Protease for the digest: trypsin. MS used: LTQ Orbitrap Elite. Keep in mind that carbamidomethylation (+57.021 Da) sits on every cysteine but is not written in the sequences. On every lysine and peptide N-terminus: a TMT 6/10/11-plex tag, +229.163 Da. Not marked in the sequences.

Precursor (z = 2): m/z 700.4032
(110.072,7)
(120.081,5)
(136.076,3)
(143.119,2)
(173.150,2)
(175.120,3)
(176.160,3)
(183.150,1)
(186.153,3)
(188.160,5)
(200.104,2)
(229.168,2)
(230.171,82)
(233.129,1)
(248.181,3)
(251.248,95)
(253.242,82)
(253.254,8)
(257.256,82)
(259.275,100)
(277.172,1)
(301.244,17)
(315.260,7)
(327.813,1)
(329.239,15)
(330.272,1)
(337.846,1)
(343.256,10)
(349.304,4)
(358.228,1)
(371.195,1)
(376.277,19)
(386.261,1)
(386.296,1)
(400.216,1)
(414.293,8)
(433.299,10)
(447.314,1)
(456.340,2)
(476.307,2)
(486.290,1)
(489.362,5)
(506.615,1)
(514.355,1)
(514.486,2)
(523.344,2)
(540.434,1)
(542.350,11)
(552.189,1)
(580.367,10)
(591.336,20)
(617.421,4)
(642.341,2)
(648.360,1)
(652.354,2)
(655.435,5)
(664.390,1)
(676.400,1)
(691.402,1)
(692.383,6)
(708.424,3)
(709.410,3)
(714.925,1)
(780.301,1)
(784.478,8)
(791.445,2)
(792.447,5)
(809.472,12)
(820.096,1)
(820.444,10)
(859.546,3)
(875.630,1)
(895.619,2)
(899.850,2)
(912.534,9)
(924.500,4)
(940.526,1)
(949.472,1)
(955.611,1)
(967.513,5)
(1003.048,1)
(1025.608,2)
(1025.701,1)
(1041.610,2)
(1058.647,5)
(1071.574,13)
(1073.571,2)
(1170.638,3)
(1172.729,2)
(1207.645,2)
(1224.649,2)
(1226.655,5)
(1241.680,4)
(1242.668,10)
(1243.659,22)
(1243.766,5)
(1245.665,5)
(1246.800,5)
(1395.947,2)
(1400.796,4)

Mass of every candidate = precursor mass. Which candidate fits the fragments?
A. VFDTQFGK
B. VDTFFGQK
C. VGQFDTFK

Option A, VFDTQFGK. How many b and y ions does each candidate match? 13 for A, 5 for B and 5 for C.

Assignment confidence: 0.99
Fragment annotation: 120.08 -> immonium F; 230.17 -> whole tag; 301.24 -> a1; 329.24 -> b1; 376.28 -> y1; 433.30 -> y2; 476.31 -> b2; 580.37 -> y3; 591.34 -> b3; 664.39 -> a4; 691.40 -> precursor-H2O^2+; 692.38 -> b4; 708.42 -> y4; 792.45 -> y5-NH3; 809.47 -> y5; 820.44 -> b5; 924.50 -> y6; 967.51 -> b6; 1071.57 -> y7